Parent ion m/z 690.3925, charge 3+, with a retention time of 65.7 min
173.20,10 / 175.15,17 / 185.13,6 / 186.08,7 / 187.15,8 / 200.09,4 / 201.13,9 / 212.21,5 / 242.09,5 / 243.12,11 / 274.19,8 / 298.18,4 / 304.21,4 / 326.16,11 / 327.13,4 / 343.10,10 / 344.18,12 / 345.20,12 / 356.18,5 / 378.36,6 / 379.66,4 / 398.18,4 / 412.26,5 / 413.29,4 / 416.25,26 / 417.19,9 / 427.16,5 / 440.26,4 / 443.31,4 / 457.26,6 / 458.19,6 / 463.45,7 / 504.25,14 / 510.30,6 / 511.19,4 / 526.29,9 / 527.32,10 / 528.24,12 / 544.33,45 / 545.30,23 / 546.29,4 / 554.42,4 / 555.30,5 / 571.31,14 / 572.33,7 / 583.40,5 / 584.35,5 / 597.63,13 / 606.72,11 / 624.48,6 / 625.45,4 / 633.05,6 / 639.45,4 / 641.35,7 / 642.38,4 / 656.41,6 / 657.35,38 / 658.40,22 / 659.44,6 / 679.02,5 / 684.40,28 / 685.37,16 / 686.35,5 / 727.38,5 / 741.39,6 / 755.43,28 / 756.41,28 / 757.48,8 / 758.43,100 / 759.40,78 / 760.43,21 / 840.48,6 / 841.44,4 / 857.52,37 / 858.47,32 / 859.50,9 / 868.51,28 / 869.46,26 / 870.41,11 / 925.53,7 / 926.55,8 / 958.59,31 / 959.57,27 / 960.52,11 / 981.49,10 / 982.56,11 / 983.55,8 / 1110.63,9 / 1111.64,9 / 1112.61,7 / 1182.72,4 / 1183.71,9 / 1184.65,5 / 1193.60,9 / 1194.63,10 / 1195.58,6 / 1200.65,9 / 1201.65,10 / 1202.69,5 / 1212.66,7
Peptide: KVDDLIALGGQ(deam)TVTLQAAVR
Reliability: more likely than not
Close rivals: -
Fragment ions: 758.43 [y(7)] | 544.33 [y(5)] | 657.35 [y(6)] | 857.52 [y(8)] | 958.59 [y(9)] | 684.40 [b(6)] | 755.43 [b(7)] | 868.51 [b(8)] | 416.25 [y(4)] | 175.15 [y(1)] | 685.37 [b(6) isotope] | 571.31 [b(5)] | 345.20 [y(3)] | 982.56 [b(10)] | 326.16 [b(3)-NH3] | 606.72 [b(12) 2+] | 1201.65 [y(12)] | 343.10 [b(3)] | 173.20 [y(3) 2+] | 1194.63 [b(12)-H2O] | 527.32 [y(5)-NH3] | 526.29 [y(5)-H2O] | 417.19 [y(4) isotope] | 1111.64 [b(11)] | 274.19 [y(2)] | 983.55 [b(10) isotope] | 572.33 [b(5) isotope] | 925.53 [b(9)] | 1112.61 [b(11) isotope] | 1212.66 [b(12)] | 458.19 [b(4)] | 1202.69 [y(12) isotope] | 440.26 [b(4)-H2O]

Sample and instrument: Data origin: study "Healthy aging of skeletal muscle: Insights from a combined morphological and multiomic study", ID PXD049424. Organism: Homo sapiens. Proteolytic enzyme: trypsin. MS instrument: Orbitrap Fusion Lumos | fragmentation: HCD. Expect fragment mass errors of up to 0.5 m/z.